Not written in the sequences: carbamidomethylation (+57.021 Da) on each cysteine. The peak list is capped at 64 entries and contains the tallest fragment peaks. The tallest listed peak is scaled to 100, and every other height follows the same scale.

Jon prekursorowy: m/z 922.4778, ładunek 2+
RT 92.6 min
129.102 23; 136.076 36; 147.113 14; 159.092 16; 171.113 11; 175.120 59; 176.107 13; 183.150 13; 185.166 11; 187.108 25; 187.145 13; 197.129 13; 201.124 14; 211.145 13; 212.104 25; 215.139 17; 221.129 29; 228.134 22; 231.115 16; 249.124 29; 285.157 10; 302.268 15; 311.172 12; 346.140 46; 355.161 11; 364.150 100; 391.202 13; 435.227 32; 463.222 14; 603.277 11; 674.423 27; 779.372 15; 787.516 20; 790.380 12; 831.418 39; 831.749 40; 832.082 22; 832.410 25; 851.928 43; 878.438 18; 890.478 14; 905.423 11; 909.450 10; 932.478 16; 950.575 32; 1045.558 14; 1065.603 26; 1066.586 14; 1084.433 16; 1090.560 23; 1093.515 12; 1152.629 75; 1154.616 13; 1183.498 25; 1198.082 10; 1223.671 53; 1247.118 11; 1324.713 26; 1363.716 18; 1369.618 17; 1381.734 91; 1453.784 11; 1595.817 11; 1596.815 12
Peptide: FTDVGTASDYLSSLLVR
Match confidence: 99%
Modified residues: none; Chemical formula: C82H130N20O28; Protein's organism: Ectocarpus siliculosus; Neutral mass: 1842.941 Da
Peaks accounted for:
364.150	b3
1381.734	y13
1152.629	y10
175.120	y1
1223.671	y11
346.140	b3-H2O
136.076	immonium Y
950.575	y8
435.227	a4
221.129	a2
249.124	b2
674.423	y6
1324.713	y12
1065.603	y9
787.516	y7
1363.716	y13-H2O
231.115	b2-H2O
779.372	b8
463.222	b4
201.124	internal-LS
1596.815	y15 iso1
603.277	b6-H2O
1595.817	y15

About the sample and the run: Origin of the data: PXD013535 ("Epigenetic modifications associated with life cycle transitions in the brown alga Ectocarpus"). The sample was taken from Ectocarpus siliculosus. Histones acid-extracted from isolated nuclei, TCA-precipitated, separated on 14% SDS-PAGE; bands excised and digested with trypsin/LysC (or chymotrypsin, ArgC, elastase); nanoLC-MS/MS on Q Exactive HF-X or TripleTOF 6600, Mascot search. Recorded for this sample: strain: Ec32; material: histones from isolated nuclei; extract: acid-extracted histones, SDS-PAGE gel band, protease digest. The digesting enzyme was trypsin. Instrument used: Q Exactive HF-X. Fragmentation used: HCD.